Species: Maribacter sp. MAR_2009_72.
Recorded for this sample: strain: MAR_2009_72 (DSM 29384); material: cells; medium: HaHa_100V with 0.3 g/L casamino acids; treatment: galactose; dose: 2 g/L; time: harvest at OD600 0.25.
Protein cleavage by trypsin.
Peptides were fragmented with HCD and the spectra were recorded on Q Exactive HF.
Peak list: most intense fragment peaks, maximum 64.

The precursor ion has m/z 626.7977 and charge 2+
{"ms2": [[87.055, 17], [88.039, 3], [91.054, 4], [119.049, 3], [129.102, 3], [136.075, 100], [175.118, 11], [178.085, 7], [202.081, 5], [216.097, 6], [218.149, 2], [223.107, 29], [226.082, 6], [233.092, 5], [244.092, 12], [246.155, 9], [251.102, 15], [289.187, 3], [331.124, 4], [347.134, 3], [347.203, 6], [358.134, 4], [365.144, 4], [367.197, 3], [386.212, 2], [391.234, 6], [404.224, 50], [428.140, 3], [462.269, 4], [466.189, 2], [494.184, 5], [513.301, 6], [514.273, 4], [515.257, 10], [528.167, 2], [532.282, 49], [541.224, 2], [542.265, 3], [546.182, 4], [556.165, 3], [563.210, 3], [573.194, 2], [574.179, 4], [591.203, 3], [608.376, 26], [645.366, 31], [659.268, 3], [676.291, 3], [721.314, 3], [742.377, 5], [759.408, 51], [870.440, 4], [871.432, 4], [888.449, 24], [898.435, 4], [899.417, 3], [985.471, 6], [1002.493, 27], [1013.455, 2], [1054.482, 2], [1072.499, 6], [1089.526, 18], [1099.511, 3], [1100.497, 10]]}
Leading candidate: YSNENLQGTAR - 0.99
Chemical formula: C51H81N17O20
Calculated mass: 1251.5844 Da
Precursor mass error: -2.8 ppm
Intensity explained: 81%
Bonds covered: 10 of 10
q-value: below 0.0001
Stretches of unproven order: none
Fragment matches:
m/z 87.055: imm N
m/z 136.075: imm Y
m/z 175.118: y_1
m/z 202.081: SN internal
m/z 216.097: NE-CO internal
m/z 223.107: a_2
m/z 226.082: NE-H2O internal
m/z 233.092: b_2-H2O
m/z 244.092: NE internal
m/z 246.155: y_2
m/z 251.102: b_2
m/z 331.124: SNE internal
m/z 347.134: b_3-H2O
m/z 347.203: y_3
m/z 358.134: NEN internal
m/z 365.144: b_3
m/z 386.212: y_4-H2O
m/z 404.224: y_4
m/z 466.189: a_4
m/z 494.184: b_4
m/z 514.273: y_5-H2O
m/z 515.257: y_5-NH3
m/z 532.282: y_5
m/z 591.203: b_5-NH3
m/z 645.366: y_6
m/z 721.314: b_6
m/z 742.377: y_7-NH3
m/z 759.408: y_7
m/z 870.440: y_8-H2O
m/z 871.432: y_8-NH3
m/z 888.449: y_8
m/z 985.471: y_9-NH3
m/z 1002.493: y_9
m/z 1072.499: y_10-NH3
m/z 1089.526: y_10